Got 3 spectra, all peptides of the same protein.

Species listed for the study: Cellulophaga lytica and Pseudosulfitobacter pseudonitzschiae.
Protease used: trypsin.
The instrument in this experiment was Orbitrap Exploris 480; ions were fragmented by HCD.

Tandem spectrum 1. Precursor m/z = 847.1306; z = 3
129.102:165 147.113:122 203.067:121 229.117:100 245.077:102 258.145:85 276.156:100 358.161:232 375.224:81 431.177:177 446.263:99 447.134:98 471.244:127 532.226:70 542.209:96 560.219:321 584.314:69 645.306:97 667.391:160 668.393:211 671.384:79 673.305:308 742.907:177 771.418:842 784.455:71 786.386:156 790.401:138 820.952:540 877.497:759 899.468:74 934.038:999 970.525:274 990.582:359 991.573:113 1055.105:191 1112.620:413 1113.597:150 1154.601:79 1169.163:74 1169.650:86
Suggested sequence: SDIDEIILVGGSTRIPAVQEAVEK, 99%
Fragment matches:
129.102 165 y1-H2O
147.113 122 y1
203.067 121 b2
229.117 100 internal-DI
245.077 102 internal-DE
258.145 85 y2-H2O
276.156 100 y2
358.161 232 internal-IDE
375.224 81 y3
431.177 177 b4
446.263 99 y4
447.134 98 unknown
471.244 127 internal-IDEI
532.226 70 a5
542.209 96 b5-H2O
560.219 321 b5
584.314 69 unknown
645.306 97 a6
667.391 160 unknown
668.393 211 unknown
671.384 79 unknown
673.305 308 b6
742.907 177 y14^2+
771.418 842 y15^2+
784.455 71 unknown
786.386 156 b7
790.401 138 unknown
820.952 540 y16^2+
877.497 759 y17^2+
899.468 74 b8
934.038 999 y18^2+
970.525 274 y9
990.582 359 y19^2+
991.573 113 unknown
1055.105 191 y20^2+
1112.620 413 y21^2+
1113.597 150 unknown
1154.601 79 unknown
1169.163 74 y22^2+
1169.650 86 unknown

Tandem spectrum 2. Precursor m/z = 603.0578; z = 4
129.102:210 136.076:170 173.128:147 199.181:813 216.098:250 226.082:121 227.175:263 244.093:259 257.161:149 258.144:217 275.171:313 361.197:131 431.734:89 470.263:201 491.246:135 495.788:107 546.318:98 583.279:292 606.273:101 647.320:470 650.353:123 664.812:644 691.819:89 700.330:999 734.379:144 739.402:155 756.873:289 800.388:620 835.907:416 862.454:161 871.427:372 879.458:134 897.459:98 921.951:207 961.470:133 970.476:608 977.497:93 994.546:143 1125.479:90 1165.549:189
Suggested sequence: IINEPTAASLAYGMDKKDTDQK, 99%
Fragment matches:
129.102 210 y1-H2O
136.076 170 Y immonium
173.128 147 unknown
199.181 813 a2
216.098 250 internal-NE-CO
226.082 121 internal-NE-H2O
227.175 263 b2
244.093 259 internal-NE
257.161 149 y2-H2O
258.144 217 y2-NH3
275.171 313 y2
361.197 131 unknown
431.734 89 y7^2+
470.263 201 b4
491.246 135 y4
495.788 107 unknown
546.318 98 unknown
583.279 292 y10^2+
606.273 101 y5
647.320 470 y18^3+
650.353 123 b6-H2O
664.812 644 y11^2+
691.819 89 y12-NH3^2+
700.330 999 y12^2+
734.379 144 unknown
739.402 155 b7
756.873 289 y13^2+
800.388 620 y14^2+
835.907 416 y15^2+
862.454 161 unknown
871.427 372 y16^2+
879.458 134 b9-H2O
897.459 98 unknown
921.951 207 y17^2+
961.470 133 y18-H2O^2+
970.476 608 y18^2+
977.497 93 y8
994.546 143 unknown
1125.479 90 unknown
1165.549 189 y10

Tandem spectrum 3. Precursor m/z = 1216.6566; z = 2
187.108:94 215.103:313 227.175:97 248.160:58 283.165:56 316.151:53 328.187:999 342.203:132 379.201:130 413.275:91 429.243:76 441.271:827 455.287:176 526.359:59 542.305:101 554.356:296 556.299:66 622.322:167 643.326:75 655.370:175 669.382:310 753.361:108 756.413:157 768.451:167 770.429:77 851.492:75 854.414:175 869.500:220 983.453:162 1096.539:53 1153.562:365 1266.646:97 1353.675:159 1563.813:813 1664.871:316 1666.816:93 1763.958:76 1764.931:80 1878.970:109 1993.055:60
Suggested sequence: DVLLLDVTPLSLGIETMGSVMTK, 99%
Fragment matches:
187.108 94 a2
215.103 313 b2
227.175 97 internal-LL
248.160 58 y2
283.165 56 unknown
316.151 53 internal-DVT
328.187 999 b3
342.203 132 internal-LLD
379.201 130 y3
413.275 91 a4
429.243 76 unknown
441.271 827 b4
455.287 176 internal-LLLD
526.359 59 a5
542.305 101 unknown
554.356 296 b5
556.299 66 unknown
622.322 167 y6
643.326 75 unknown
655.370 175 unknown
669.382 310 b6
753.361 108 y7
756.413 157 unknown
768.451 167 b7
770.429 77 unknown
851.492 75 b8-H2O
854.414 175 y8
869.500 220 b8
983.453 162 y9
1096.539 53 y10
1153.562 365 y11
1266.646 97 y12
1353.675 159 y13
1563.813 813 y15
1664.871 316 y16
1666.816 93 unknown
1763.958 76 unknown
1764.931 80 unknown
1878.970 109 y18
1993.055 60 unknown

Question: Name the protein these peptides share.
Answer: Chaperone protein DnaK (dnaK, F0RAD4, Cellulophaga lytica).

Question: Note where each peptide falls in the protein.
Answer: IINEPTAASLAYGMDKKDTDQK (166-187), SDIDEIILVGGSTRIPAVQEAVEK (326-349), DVLLLDVTPLSLGIETMGSVMTK (382-404).

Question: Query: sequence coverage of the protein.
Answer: 69 of the 634 residues, or 11%.